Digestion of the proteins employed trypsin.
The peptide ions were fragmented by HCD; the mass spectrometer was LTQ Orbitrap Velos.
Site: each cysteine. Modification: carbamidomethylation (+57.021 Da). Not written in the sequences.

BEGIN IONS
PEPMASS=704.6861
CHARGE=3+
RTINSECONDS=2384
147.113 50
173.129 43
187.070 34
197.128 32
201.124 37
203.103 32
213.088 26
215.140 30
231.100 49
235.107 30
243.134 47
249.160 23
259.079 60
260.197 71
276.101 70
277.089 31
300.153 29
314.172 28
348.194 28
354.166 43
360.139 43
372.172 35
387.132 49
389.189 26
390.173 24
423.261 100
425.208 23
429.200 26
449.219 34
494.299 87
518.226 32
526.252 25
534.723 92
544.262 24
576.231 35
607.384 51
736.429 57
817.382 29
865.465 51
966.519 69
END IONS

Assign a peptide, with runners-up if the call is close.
{"ADLEM[Oxidation]QIESLTEELAYLK": "confident"}

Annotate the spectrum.
147.11 [y1+ +K]; 260.20 [y2+ +L]; 423.26 [y3+ +Y]; 494.30 [y4+ +A]; 607.38 [y5+ +L]; 736.43 [y6+ +E]; 865.47 [y7+ +E]; 966.52 [y8+ +T]; 187.07 [b2+ +AD]; 300.15 [b3+ +L]; 429.20 [b4+ +E]; 576.23 [b5+ +M[Oxidation]]; 817.38 [b7+ +QI]; 173.13 [int. SL-CO]; 197.13 [int. LT-H2O]; 201.12 [int. SL]; 203.10 [int. TE-CO]; 213.09 [int. TE-H2O]; 215.14 [int. LT]; 231.10 [int. TE]; 235.11 [int. AY]; 243.13 [int. LE]; 276.10 [int. M[Oxidation]Q]; 314.17 [int. ELA]; 348.19 [int. LAY]; 360.14 [int. TEE]; 389.19 [int. M[Oxidation]QI]; 390.17 [int. LEM[Oxidation]]; 518.23 [int. LEM[Oxidation]Q]